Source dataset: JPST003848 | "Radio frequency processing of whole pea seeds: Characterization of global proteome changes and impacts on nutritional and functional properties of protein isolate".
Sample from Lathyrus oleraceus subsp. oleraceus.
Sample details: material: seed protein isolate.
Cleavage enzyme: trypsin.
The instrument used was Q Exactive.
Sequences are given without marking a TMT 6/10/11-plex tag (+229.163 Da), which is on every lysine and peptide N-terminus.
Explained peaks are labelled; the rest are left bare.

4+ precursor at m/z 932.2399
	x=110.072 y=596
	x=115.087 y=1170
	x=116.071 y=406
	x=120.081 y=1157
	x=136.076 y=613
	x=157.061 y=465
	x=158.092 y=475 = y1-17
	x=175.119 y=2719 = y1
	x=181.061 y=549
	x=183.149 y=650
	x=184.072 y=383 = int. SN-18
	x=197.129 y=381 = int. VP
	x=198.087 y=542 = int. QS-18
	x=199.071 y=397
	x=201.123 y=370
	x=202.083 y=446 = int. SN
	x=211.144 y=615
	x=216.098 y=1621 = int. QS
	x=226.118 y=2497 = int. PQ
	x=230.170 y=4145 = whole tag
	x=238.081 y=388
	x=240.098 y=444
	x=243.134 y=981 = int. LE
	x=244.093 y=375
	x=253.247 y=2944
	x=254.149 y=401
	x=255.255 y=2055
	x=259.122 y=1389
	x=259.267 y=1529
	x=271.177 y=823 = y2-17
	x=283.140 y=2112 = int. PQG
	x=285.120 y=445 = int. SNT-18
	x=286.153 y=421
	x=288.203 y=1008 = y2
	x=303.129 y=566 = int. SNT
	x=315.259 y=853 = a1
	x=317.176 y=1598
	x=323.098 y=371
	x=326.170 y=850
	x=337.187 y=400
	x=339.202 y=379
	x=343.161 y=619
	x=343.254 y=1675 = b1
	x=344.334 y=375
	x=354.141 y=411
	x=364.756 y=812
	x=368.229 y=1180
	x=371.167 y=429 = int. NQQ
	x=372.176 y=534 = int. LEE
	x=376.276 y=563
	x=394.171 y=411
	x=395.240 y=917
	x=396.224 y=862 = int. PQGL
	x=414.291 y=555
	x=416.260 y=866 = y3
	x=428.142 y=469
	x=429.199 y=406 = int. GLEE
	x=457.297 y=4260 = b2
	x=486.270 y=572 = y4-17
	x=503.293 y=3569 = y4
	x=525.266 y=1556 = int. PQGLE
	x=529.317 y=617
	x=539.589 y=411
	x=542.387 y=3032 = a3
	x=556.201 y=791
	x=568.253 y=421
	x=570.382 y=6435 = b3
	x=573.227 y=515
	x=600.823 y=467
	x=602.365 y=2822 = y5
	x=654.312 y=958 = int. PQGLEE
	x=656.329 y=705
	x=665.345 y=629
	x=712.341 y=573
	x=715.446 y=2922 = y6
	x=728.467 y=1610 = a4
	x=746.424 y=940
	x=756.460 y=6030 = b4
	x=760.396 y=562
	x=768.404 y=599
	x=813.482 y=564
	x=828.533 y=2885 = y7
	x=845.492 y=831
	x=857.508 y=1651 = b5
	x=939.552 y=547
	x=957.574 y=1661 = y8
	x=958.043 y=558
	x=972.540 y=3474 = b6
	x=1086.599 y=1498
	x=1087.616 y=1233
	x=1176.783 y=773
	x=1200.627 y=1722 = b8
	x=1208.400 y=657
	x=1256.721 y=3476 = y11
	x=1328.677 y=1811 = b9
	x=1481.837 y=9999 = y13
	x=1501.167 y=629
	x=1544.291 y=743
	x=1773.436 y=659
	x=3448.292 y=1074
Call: LNLWTDNNQQSGGSNTSVVPQGLEELLVSQLR
Probability correct: 0.99
Calculated mass: 3724.9223 Da
Explained intensity: 66%
Bonds covered: 18 of 31
From protein: HECT-type E3 ubiquitin transferase (KIW84_022051, A0A9D4YBI5)
Protein positions: 2348-2379
Precursor neutral mass: 3724.930 Da
Order taken from the database: Q10-V19, P20-Q21, G22-E24